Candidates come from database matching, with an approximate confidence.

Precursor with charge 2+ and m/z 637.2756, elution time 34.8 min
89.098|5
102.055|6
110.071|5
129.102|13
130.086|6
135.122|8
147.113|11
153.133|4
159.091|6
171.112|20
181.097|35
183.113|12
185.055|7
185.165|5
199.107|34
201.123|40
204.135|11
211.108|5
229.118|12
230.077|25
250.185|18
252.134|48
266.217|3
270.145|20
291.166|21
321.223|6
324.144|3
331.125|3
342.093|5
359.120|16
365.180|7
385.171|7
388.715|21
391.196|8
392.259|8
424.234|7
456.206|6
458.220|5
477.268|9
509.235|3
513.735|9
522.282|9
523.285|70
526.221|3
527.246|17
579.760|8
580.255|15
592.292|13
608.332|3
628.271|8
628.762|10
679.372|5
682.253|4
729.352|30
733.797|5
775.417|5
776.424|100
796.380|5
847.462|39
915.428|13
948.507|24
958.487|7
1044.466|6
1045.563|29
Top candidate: N(+0.98)NEWHDSVSGK
Match probability: 55%
Other candidates: NN(+0.98)EWHDSVSGK, probability 45%
Species: Homo sapiens; Neutral mass: 1272.537 Da
Fragment ions (top candidate): imm. E = 102.06 | imm. H = 110.07 | y1-H2O = 129.10 | y1-NH3 = 130.09 | y1 = 147.11 | imm. W = 159.09 | y2 = 204.14 | b2 = 230.08 | y3 = 291.17 | a3 = 331.13 | b3-NH3 = 342.09 | b3 = 359.12 | y7++ = 365.18 | y8++ = 458.22 | y5 = 477.27 | y9-H2O++ = 513.74 | y10++ = 579.76 | y6 = 592.29 | prec-H2O++ = 628.27 | prec-NH3++ = 628.76 | b5 = 682.25 | y7 = 729.35 | y8 = 915.43 | y9 = 1044.47

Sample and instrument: The sample was taken from Homo sapiens. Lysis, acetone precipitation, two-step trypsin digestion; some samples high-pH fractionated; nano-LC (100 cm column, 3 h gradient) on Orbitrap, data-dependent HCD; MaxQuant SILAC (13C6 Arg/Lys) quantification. Sample conditions: strain: HCA2-hTert; material: primary fibroblasts; genotype: ATG7 knockout; treatment: heavy SILAC labeling (13C6 Arg, 13C6 Lys); time: 6 days of labeling; medium: SILAC MEM with 15% dialyzed FBS; setting: confluent quiescent culture. The technique used to fragment the peptides was HCD.